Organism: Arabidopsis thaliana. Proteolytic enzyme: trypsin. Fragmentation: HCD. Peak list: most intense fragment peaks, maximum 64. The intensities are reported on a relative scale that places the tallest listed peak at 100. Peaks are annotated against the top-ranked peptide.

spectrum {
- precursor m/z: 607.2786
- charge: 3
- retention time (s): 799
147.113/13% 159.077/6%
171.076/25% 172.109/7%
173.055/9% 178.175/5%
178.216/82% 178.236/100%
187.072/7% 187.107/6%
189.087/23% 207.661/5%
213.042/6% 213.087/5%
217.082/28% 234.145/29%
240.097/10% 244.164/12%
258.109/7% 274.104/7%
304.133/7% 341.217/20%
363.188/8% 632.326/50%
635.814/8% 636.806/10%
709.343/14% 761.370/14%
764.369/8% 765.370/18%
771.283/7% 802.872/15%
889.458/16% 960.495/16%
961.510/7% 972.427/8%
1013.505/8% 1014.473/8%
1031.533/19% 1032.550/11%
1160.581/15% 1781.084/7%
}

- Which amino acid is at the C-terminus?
  Lysine (K).

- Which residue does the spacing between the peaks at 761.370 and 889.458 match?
  The difference is 128.088, which corresponds to lysine (K), residue mass 128.095.

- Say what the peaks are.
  {"y6": 632.326, "y2": 234.145, "b2": 217.082, "a2": 189.087, "y10": 1031.533, "y8": 889.458, "y9": 960.495, "y11": 1160.581, "y7": 761.370, "y13^2+": 709.343, "y1": 147.113, "y12-18^2+": 635.814, "y3": 363.188, "b3": 274.104, "b7-18": 771.283}

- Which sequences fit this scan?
  TDGEEQEAAKEPTAESK
Estimated confidence: very high

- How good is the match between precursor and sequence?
  The m/z should be 607.2779 in theory, so the error is +1.1 ppm.